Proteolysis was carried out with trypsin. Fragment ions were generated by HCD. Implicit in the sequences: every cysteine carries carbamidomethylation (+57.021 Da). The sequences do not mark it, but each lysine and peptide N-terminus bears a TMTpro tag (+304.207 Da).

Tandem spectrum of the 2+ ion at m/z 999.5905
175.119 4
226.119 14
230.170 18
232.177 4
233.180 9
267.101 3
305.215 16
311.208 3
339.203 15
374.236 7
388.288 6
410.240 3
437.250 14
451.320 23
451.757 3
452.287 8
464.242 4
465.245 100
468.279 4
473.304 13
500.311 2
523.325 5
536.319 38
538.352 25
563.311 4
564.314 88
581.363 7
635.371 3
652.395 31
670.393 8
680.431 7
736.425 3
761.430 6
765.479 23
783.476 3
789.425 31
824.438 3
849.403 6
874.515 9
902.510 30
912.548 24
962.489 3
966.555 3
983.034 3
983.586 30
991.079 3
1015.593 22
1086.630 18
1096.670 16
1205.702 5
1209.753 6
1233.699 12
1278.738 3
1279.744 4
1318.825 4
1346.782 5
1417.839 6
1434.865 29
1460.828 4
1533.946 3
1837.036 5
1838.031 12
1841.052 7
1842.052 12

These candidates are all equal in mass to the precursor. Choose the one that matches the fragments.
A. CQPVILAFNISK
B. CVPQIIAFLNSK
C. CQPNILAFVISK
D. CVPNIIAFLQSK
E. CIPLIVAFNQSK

Candidate B.

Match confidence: almost certain
Labelled peaks: [(451.32, "y1"), (538.35, "y2"), (652.40, "y3"), (765.48, "y4"), (912.55, "y5"), (983.59, "y6"), (1096.67, "y7"), (1209.75, "y8"), (1434.87, "y10"), (1533.95, "y11"), (465.25, "b1"), (564.31, "b2"), (789.43, "b4"), (902.51, "b5"), (1015.59, "b6"), (1086.63, "b7"), (1233.70, "b8"), (1346.78, "b9"), (1460.83, "b10"), (635.37, "y3-NH3"), (966.56, "y6-NH3"), (1417.84, "y10-NH3"), (437.25, "a1"), (536.32, "a2"), (761.43, "a4"), (874.52, "a5"), (1205.70, "a8"), (991.08, "p-NH3++"), (226.12, "internal PQ"), (339.20, "internal PQI"), (452.29, "internal PQII"), (523.33, "internal PQIIA"), (670.39, "internal PQIIAF"), (305.22, "intact tag")]